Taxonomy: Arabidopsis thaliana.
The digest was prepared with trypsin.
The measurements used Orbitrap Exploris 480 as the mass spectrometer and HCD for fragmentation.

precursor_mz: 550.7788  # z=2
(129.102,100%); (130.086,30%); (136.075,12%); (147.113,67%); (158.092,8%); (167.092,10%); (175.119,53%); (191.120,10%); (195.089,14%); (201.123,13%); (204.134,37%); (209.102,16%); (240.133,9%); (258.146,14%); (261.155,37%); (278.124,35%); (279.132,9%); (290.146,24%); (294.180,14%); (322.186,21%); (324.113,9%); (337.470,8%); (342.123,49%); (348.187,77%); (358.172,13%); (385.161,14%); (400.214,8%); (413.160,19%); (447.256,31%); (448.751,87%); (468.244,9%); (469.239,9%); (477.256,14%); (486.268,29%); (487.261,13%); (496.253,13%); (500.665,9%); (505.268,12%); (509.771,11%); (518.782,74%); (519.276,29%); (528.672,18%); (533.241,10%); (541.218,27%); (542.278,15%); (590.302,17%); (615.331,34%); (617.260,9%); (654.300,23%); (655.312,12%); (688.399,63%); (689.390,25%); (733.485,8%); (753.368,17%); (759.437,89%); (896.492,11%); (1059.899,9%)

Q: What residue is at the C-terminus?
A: K (lysine).

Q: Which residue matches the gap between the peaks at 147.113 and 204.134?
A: The separation is 57.021, consistent with glycine (G) at residue mass 57.021.

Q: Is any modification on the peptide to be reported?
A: Yes, it has oxidation on M1.

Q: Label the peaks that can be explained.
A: 147.113 y1 +K, 204.134 y2 +G, 261.155 y3 +G, 348.187 y4 +S, 447.256 y5 +V, 688.399 y8 +GAI, 759.437 y9 +A, 896.492 y10 +H, 448.751 y10++, 477.256 y11++ +G, 342.123 b3 +M(+15.99)GH, 413.160 b4 +A, 541.218 b6 +GA, 654.300 b7 +I, 753.368 b8 +V, 129.102 y1-H2O, 130.086 y1-NH3, 278.124 b3-CH4SO, 324.113 b3-H2O, 590.302 b7-CH4SO, 385.161 a4, 518.782 parent-CH4SO++, 167.092 GH-CO internal, 195.089 GH internal, 209.102 HA internal

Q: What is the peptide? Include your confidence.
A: M(+15.99)GHAGAIVSGGK (very high)

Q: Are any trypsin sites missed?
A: None.